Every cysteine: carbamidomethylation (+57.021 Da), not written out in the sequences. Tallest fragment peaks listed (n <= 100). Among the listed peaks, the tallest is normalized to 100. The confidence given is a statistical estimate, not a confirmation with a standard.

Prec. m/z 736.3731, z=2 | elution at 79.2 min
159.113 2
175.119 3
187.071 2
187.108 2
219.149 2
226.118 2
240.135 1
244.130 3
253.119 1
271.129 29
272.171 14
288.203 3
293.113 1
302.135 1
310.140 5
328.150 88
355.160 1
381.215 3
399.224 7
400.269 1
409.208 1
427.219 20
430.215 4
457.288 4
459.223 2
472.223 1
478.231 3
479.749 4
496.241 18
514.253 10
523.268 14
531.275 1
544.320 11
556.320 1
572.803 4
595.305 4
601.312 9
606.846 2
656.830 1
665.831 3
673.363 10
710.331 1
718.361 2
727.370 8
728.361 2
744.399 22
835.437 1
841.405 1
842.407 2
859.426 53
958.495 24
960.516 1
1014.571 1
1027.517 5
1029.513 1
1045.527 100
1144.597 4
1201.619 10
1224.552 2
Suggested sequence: [Formyl]-IEGVSVDAESGKPR
Certainty: 0.90
PTMs: formylation on the N-terminus | Molecular formula: C61H102N18O24 | Monoisotopic mass: 1470.7314 Da | Bonds covered: 13 of 13 | Protein: Pyruvate carboxylase c-terminal domain (pycA, O67484) | Position in protein: 518-531 | Taxon: Aquifex aeolicus | Observed mass: 1470.732 Da | Order not shown by the fragments: none
Peak identities: int VS-CO = 159.113; y1 = 175.119; int EG = 187.071; int VS = 187.108; int GVS-H2O = 226.118; int GVS = 244.130; b2-H2O = 253.119; b2 = 271.129; y2 = 272.171; int SVD = 302.135; b3-H2O = 310.140; b3 = 328.150; a4 = 399.224; y3 = 400.269; b4-H2O = 409.208; b4 = 427.219; y8 2+ = 430.215; y4 = 457.288; y9 2+ = 479.749; b5-H2O = 496.241; b5 = 514.253; y10 2+ = 523.268; y5 = 544.320; y11 2+ = 572.803; b6-H2O = 595.305; y12 2+ = 601.312; y13-H2O 2+ = 656.830; y13 2+ = 665.831; y6 = 673.363; b7-H2O = 710.331; p-H2O 2+ = 727.370; y7 = 744.399; y8-NH3 = 842.407; y8 = 859.426; y9 = 958.495; y10-H2O = 1027.517; y10 = 1045.527; y11 = 1144.597; y12 = 1201.619

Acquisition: The sample comes from Aquifex aeolicus. Conditions of this sample: strain: VF5; material: cells; medium: SME mineral medium with thiosulfate under H2/CO2; time: late exponential phase; extract: total protein extract (5% SDS), S-Trap digestion. Protease: trypsin. Tandem mass spectra were obtained on Q Exactive by means of HCD fragmentation.